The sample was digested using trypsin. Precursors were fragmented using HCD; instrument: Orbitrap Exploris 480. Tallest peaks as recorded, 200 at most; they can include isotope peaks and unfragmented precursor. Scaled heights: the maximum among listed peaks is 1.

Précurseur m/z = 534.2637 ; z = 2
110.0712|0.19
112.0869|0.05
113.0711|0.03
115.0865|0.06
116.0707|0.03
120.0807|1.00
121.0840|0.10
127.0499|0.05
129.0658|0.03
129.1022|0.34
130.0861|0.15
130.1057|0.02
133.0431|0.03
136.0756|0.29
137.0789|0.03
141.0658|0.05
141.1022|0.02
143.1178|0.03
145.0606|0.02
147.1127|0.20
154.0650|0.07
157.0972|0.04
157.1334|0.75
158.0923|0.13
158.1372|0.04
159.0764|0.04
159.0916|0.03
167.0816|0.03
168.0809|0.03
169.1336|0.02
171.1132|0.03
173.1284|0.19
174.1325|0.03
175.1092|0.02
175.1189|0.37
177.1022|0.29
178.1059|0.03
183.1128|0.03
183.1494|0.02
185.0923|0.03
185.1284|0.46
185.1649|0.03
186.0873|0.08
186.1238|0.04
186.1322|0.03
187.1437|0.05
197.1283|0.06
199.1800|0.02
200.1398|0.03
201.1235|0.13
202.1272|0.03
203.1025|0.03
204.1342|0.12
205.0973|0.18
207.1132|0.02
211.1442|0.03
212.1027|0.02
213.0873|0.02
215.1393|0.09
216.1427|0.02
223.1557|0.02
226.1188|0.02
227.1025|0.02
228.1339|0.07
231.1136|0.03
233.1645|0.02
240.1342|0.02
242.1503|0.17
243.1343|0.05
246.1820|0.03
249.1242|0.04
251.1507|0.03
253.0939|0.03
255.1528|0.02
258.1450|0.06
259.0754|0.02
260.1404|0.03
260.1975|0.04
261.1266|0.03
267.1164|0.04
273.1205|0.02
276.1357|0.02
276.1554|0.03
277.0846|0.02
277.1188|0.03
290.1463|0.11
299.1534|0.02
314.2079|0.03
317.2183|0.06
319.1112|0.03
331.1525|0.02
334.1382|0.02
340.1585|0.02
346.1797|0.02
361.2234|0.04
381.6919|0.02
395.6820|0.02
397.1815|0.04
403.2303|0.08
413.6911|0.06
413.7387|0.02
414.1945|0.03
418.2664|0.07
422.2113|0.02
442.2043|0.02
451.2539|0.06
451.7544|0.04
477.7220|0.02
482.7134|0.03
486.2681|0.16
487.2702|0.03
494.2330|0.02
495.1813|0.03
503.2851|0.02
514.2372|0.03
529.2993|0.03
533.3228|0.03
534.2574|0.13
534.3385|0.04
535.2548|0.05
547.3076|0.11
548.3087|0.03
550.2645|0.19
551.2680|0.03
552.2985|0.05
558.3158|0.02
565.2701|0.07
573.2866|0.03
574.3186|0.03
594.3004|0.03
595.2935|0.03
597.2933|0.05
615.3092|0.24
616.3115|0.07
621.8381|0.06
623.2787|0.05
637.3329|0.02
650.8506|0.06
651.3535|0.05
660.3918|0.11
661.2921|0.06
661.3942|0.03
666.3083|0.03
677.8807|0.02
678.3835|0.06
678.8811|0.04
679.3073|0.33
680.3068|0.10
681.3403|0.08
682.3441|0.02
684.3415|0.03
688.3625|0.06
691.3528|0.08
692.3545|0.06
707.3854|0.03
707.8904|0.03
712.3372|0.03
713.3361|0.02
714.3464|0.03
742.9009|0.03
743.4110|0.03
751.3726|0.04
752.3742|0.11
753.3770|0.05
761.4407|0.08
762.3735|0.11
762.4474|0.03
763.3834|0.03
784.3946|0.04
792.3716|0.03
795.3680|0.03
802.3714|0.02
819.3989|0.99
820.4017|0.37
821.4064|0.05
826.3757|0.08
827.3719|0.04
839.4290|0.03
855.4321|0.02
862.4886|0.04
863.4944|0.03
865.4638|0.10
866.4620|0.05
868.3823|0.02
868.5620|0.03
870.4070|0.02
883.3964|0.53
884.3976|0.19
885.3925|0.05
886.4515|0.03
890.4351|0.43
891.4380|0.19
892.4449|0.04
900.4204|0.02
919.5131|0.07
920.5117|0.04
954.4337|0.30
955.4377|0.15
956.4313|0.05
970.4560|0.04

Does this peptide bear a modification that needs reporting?
Yes. The peptide carries the following: oxidation on M6.

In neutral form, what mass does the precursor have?
Computed: 1066.513 Da. Method: (m/z − 1.00728) × 2.

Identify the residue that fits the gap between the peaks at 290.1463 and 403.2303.
They sit 113.0840 apart, and that matches leucine or isoleucine (L/I) (residue mass 113.0841).

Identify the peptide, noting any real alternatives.
LAGFEM(ox)IDR
How sure: confident

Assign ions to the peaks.
175.12 is y1 | 290.15 is y2 | 403.23 is y3 | 550.26 is y4 | 679.31 is y5 | 340.16 is y5²⁺ | 826.38 is y6 | 413.69 is y6²⁺ | 883.40 is y7 | 442.20 is y7²⁺ | 954.43 is y8 | 477.72 is y8²⁺ | 185.13 is b2 | 242.15 is b3 | 158.09 is y1-NH3 | 273.12 is y2-NH3 | 486.27 is y4-CH4SO | 615.31 is y5-CH4SO | 661.29 is y5-H2O | 331.15 is y5-H2O²⁺ | 762.37 is y6-CH4SO | 381.69 is y6-CH4SO²⁺ | 819.40 is y7-CH4SO | 890.44 is y8-CH4SO | 157.13 is a2 | 276.14 is internal-AGF | 334.14 is internal-GFE | 112.09 is imm R-NH3 | 120.08 is imm F | 121.08 is imm F isotope | 158.14 is a2 isotope | 414.19 is y6²⁺ isotope | 487.27 is y4-CH4SO isotope | 551.27 is y4 isotope | 616.31 is y5-CH4SO isotope | 680.31 is y5 isotope | 763.38 is y6-CH4SO isotope | 820.40 is y7-CH4SO isotope | 821.41 is y7-CH4SO 2nd isotope | 827.37 is y6 isotope | 884.40 is y7 isotope | 891.44 is y8-CH4SO isotope | 892.44 is y8-CH4SO 2nd isotope | 955.44 is y8 isotope
Probable co-eluting peptide: FGTTIETLGK/2 at m/z 533.79, with 147.11 is y1 | 204.13 is y2 | 205.10 is b2 | 317.22 is y3 | 418.27 is y4 | 547.31 is y5 | 660.39 is y6 | 761.44 is y7 | 862.49 is y8 | 919.51 is y9